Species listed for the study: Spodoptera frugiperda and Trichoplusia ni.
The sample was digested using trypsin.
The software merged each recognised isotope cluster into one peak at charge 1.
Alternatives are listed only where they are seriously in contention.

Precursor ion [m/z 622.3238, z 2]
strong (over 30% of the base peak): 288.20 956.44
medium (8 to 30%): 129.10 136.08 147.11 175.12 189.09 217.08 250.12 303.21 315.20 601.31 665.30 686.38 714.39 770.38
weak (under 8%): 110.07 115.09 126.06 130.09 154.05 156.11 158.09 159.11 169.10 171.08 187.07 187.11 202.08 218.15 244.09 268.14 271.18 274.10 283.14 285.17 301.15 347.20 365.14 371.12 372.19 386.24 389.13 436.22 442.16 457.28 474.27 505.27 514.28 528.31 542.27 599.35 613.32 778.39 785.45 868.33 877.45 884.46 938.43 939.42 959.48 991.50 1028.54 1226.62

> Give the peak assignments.
175.12 y1; 288.20 y2; 474.27 y4; 959.48 y8; 285.17 b2; 542.27 b4; 770.38 b6; 956.44 b8; 158.09 y1-NH3; 271.18 y2-NH3; 268.14 b2-NH3; 938.43 b8-H2O; 939.42 b8-NH3; 514.28 a4; 613.32 prec-H2O++; 187.07 int DA

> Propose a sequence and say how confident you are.
QRQEIDADLR
How sure: 99%
Other possibilities: none in contention

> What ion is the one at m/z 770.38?
Peak m/z 770.38 -> b6: the first 6 residues (QRQEID), charge 1+.